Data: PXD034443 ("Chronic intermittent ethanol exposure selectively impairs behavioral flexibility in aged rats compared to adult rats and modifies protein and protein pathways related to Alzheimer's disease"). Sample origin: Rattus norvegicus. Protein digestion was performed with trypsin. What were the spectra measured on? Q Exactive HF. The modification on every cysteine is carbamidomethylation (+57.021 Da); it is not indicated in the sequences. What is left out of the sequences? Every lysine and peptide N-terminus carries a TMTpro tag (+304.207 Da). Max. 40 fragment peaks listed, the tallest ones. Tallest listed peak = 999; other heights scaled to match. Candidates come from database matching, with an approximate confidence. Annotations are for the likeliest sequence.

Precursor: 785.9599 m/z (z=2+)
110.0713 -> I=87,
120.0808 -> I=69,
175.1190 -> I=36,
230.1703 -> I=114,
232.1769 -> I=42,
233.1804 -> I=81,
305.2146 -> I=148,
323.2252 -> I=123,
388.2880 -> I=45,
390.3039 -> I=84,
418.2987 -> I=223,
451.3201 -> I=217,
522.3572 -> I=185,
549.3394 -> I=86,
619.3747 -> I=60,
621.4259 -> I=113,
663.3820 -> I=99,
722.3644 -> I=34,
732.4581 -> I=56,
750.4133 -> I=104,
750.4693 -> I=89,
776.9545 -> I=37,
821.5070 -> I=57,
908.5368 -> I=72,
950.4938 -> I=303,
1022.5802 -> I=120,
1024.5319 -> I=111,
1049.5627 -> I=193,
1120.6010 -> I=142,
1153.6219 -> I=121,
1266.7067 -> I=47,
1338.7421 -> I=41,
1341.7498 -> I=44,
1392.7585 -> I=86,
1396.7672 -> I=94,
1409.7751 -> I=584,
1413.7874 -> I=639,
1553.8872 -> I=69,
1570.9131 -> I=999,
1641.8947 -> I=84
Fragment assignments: 451.3201 (y1 +K), 522.3572 (y2 +A), 621.4259 (y3 +V), 750.4693 (y4 +E), 821.5070 (y5 +A), 908.5368 (y6 +S), 1022.5802 (y7 +N), 1153.6219 (y8 +M), 418.2987 (b1 +L), 549.3394 (b2 +M), 663.3820 (b3 +N), 750.4133 (b4 +S), 950.4938 (b6 +AE), 1049.5627 (b7 +V), 1120.6010 (b8 +A), 732.4581 (y4-H2O), 390.3039 (a1), 776.9545 (p-H2O 2+), 1570.9131 (p), 305.2146 (whole tag)
Call: LMNSAEVAK
ID confidence: 99%
Explained intensity: 58% | Protein: Heat shock 70 kDa protein 14 (Hspa14, Q6AYB4) | Residues: 261-269 | Observed mass: 1569.905 Da | Order not fixed by the main ion series: none